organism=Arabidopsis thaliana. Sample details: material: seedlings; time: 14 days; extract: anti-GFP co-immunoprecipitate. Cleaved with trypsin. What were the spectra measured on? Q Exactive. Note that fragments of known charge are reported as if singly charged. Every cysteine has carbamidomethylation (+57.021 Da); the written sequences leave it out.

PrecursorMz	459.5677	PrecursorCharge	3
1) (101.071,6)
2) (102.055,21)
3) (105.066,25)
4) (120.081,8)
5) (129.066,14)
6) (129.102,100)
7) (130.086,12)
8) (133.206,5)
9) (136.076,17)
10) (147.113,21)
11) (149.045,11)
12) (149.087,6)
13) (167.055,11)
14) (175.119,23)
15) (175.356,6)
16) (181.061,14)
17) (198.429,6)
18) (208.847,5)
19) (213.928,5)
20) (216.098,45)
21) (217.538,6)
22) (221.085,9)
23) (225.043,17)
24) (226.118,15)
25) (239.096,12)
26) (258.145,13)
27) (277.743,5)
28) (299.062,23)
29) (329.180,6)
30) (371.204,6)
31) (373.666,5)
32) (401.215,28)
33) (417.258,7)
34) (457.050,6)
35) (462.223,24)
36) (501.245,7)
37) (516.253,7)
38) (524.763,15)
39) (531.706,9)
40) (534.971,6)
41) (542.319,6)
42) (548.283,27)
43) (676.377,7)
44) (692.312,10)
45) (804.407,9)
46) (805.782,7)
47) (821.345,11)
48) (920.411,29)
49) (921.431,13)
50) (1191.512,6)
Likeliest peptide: SQIKVETEGEEK
Confidence: 99%
Calculated monoisotopic mass: 1375.6831 Da | Precursor mass error: -1.3 ppm | Bonds covered: 7 of 11 | Neutral mass: 1375.681 Da | Residues the ladder does not order: S1-Q2, T7-E8, G9-E11
Fragment ions:
- 129.102: y1-H2O
- 216.098: b2
- 920.411: y8
- 462.223: y4
- 147.113: y1
- 102.055: immonium E
- 524.763: y9^2
- 258.145: y2-H2O
- 130.086: y1-NH3
- 821.345: y7
- 692.312: y6
- 516.253: y9-NH3^2
- 329.180: b3
- 101.071: immonium Q